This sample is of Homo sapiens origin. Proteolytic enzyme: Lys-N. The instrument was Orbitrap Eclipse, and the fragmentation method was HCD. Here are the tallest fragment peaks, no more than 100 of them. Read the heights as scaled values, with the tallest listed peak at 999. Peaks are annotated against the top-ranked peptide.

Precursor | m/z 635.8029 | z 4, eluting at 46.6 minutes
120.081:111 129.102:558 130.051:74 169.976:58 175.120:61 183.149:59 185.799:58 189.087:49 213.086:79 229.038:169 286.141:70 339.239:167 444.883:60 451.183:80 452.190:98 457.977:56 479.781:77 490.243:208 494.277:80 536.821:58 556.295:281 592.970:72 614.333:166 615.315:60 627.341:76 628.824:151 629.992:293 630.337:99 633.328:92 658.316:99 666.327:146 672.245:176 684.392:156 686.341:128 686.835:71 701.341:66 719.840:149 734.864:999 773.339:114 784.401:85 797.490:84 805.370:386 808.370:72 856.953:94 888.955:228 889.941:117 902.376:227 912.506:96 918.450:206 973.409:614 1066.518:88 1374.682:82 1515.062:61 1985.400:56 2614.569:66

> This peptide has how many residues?
Residues: 22.

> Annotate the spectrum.
556.295 y4
684.392 y5 +K
797.490 y6 +I
912.506 y7 +D
628.824 y10²⁺ +SEQ
686.341 y11²⁺ +D
734.864 y12²⁺ +P
490.243 y12³⁺
784.401 y13²⁺ +V
658.316 b6
773.339 b7 +D
902.376 b8 +E
973.409 b9 +A
213.086 int PD
339.239 int IKP
672.245 int PDSEQD
120.081 imm. F

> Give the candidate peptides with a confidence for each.
KGDVEEDEAVPDSEQDIKPRFH [0.99]

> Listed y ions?
y4, y5, y6, y7, y10, y11, y12 and y13.

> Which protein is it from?
Transportin-2 (TNPO2, O14787), residues 317 to 338.

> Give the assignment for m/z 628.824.
That's y10²⁺ at m/z 628.824, in other words the last 10 residues (SEQDIKPRFH), charge 2+.